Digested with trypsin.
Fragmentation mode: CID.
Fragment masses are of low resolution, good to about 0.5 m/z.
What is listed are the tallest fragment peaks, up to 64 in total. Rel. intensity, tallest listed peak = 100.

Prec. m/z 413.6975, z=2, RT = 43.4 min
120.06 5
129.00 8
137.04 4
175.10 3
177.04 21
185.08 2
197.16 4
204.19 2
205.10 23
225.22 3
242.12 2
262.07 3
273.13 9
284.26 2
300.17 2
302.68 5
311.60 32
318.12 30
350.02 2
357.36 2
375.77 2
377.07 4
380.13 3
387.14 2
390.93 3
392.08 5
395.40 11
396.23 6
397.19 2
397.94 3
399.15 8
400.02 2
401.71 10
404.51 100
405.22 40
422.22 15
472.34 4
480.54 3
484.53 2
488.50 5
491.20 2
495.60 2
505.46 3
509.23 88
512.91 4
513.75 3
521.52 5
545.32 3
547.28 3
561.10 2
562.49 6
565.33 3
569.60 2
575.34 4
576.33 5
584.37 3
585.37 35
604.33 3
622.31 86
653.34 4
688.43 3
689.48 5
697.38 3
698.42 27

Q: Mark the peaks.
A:
m/z 175.10: y1 +R
m/z 262.07: y2 +S
m/z 422.22: y3 +C[+57.0215]
m/z 509.23: y4 +S
m/z 622.31: y5 +L
m/z 311.60: y5++
m/z 205.10: b2 +GF
m/z 318.12: b3 +L
m/z 565.33: b5 +SC[+57.0215]
m/z 491.20: y4-H2O
m/z 604.33: y5-H2O
m/z 300.17: b3-H2O
m/z 387.14: b4-H2O
m/z 547.28: b5-H2O
m/z 177.04: a2
m/z 404.51: p-H2O++
m/z 120.06: immonium F

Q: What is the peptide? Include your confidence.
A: GFLSC[+57.0215]SR
Match probability: 99%
Could also be: nothing close